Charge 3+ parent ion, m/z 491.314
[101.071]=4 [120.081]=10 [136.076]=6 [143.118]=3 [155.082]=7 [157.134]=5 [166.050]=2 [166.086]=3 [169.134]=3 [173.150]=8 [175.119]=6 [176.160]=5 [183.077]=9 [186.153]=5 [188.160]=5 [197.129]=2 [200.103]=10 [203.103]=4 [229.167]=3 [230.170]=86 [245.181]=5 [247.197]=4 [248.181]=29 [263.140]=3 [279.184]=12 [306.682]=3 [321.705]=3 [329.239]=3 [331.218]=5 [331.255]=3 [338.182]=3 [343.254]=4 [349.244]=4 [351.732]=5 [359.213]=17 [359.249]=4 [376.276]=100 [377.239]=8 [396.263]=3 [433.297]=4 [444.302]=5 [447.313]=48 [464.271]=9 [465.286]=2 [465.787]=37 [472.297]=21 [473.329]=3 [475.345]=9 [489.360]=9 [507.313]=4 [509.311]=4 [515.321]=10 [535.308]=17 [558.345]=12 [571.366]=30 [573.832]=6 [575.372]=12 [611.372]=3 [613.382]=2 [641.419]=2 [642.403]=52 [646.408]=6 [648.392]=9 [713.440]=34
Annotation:
101.071,immonium Q
200.103,AQ internal
230.170,intact tag
331.218,a1
359.213,b1
359.249,y1-NH3
376.276,y1
444.302,a2
447.313,y2
472.297,b2
558.345,y3-NH3
571.366,b3
575.372,y3
642.403,b4
646.408,y4
713.440,b5
Candidate: [TMT6plex]-EIVAAIAQAK[TMT6plex]
Conf.: high
Modified residues: a TMT 6/10/11-plex tag on the N-terminus and a TMT 6/10/11-plex tag on K10; Explained intensity: 59%; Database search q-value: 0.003; Cleavage: one end was not made by the enzyme; Residues the ladder does not order: none

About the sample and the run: Species sampled: Emiliania huxleyi. Peptides were produced with trypsin as the protease. MS2 spectra: HCD, acquired on Q Exactive HF.